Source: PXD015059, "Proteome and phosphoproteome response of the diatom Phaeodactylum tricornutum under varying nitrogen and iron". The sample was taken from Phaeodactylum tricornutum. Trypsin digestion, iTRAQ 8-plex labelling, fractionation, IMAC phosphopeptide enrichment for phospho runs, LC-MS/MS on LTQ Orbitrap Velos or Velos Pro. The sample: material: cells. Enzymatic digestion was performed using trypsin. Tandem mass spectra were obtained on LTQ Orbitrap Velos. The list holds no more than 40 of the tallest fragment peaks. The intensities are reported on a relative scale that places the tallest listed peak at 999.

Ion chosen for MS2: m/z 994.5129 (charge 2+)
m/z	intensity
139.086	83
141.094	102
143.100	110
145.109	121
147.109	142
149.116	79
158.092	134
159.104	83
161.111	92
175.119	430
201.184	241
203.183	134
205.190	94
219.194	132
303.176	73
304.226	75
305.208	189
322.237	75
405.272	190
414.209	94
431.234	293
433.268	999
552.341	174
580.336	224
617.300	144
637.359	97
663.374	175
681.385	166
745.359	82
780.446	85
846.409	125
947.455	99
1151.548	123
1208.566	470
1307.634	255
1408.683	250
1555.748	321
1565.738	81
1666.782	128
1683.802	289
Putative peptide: (+304.21)-QFTVGGFTTQGEQGAR (confidence 99%)
Formula: C79[13C]7H134N25[15N]O28
Cleavages seen: 12 of 15
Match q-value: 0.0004
Species: Phaeodactylum tricornutum
Measured neutral mass: 1987.011 Da
Order taken from the database: G6-F7, G11-E12, G14-A15
Matched peaks:
| m/z | ion |
|---|---|
| 175.12 | y1 |
| 303.18 | y3 |
| 431.23 | y4 |
| 617.30 | y6 |
| 745.36 | y7 |
| 846.41 | y8 |
| 947.46 | y9 |
| 1151.55 | y11 |
| 1208.57 | y12 |
| 1307.63 | y13 |
| 1408.68 | y14 |
| 1555.75 | y15 |
| 433.27 | b1 |
| 580.34 | b2 |
| 681.39 | b3 |
| 780.45 | b4 |
| 158.09 | y1-NH3 |
| 414.21 | y4-NH3 |
| 663.37 | b3-H2O |
| 405.27 | a1 |
| 552.34 | a2 |